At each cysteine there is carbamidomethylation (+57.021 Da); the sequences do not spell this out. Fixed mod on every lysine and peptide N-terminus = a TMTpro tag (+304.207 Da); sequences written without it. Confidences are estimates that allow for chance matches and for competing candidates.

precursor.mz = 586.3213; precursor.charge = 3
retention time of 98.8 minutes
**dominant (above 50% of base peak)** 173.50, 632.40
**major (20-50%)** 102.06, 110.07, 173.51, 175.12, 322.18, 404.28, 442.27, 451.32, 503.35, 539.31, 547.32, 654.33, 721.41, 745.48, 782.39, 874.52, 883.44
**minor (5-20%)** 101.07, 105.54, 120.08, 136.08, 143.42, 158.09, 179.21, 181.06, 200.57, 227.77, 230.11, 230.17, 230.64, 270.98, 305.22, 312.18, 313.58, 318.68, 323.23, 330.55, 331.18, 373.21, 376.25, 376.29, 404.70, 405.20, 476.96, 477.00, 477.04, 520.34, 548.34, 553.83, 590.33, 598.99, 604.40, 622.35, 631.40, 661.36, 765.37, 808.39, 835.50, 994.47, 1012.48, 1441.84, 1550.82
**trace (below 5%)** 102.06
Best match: VVELETQDNIHR (0.99)
Elemental formula: C69[13C]7H126N20[15N]2O25
Theoretical neutral mass: 1755.9440 Da
Explained intensity: 52%
Bonds covered: 10 of 11
Source protein: Ecotropic viral integration site 5 like (Evi5l, H3BKQ3)
Protein's organism: Mus musculus
Fragment assignments:
m/z 175.12: y1
m/z 312.18: y2
m/z 539.31: y4
m/z 654.33: y5
m/z 782.39: y6
m/z 883.44: y7
m/z 1012.48: y8
m/z 404.28: b1
m/z 503.35: b2
m/z 632.40: b3
m/z 745.48: b4
m/z 874.52: b5
m/z 158.09: y1-17
m/z 765.37: y6-17
m/z 994.47: y8-18
m/z 376.29: a1
m/z 604.40: a3
m/z 230.11: internal-TQ
m/z 101.07: immonium Q
m/z 102.06: immonium E
m/z 110.07: immonium H
m/z 305.22: cleaved tag

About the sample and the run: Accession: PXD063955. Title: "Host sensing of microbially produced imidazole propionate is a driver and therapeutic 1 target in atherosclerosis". The sample is from Mus musculus. Peptides were generated by digestion with trypsin. Instrument = Orbitrap Fusion; fragmentation = HCD.